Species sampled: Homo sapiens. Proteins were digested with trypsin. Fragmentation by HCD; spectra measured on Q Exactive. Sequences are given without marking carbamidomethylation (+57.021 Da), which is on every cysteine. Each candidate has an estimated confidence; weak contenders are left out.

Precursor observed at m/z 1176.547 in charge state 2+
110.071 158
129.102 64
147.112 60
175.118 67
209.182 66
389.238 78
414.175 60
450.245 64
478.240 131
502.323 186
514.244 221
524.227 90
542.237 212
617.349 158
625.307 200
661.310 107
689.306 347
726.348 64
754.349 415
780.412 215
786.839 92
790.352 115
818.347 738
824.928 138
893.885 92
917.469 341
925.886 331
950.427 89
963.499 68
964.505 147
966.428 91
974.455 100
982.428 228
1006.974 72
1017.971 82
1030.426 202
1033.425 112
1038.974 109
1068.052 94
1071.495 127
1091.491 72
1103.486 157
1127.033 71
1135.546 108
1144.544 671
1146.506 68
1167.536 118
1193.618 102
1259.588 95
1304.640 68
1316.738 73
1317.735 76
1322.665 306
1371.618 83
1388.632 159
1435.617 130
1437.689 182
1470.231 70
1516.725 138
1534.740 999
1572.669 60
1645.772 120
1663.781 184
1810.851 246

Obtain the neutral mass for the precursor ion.
The expression (m/z − 1.00728) × 2 evaluates to 2351.079 Da.

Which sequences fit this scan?
1. VAM(ox)SHFEPN(deam)EYIHYDLLEK (prob. 0.99)

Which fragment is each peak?
| m/z | ion |
|---|---|
| 110.071 | imm H |
| 129.102 | y1-H2O |
| 147.112 | y1 |
| 389.238 | y3 |
| 414.175 | internal HFE |
| 478.240 | b5-CH4SO |
| 502.323 | y4 |
| 514.244 | a5 |
| 524.227 | b5-H2O |
| 542.237 | b5 |
| 617.349 | y5 |
| 625.307 | b6-CH4SO |
| 661.310 | a6 |
| 689.306 | b6 |
| 754.349 | b7-CH4SO |
| 780.412 | y6 |
| 786.839 | b13++ |
| 790.352 | a7 |
| 818.347 | b7 |
| 917.469 | y7 |
| 925.886 | b15++ |
| 966.428 | b9-CH4SO |
| 974.455 | y15++ |
| 982.428 | b16++ |
| 1017.971 | y16++ |
| 1030.426 | b9 |
| 1038.974 | b17++ |
| 1091.491 | y17++ |
| 1103.486 | b18++ |
| 1144.544 | prec-CH4SO++ |
| 1167.536 | prec-H2O++ |
| 1193.618 | y9 |
| 1304.640 | y10-H2O |
| 1322.665 | y10 |
| 1371.618 | b12-CH4SO |
| 1435.617 | b12 |
| 1437.689 | y11 |
| 1516.725 | y12-H2O |
| 1534.740 | y12 |
| 1572.669 | b13 |
| 1645.772 | y13-H2O |
| 1663.781 | y13 |
| 1810.851 | y14 |

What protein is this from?
Aconitate hydratase, mitochondrial (ACO2, Q99798), residues 32 to 50.

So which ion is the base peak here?
m/z 1534.740 is labelled y12, which refers to the last 12 residues (PNEYIHYDLLEK), charge 1+.

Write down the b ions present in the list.
b5, b6, b7, b9, b12, b13, b15, b16, b17 and b18.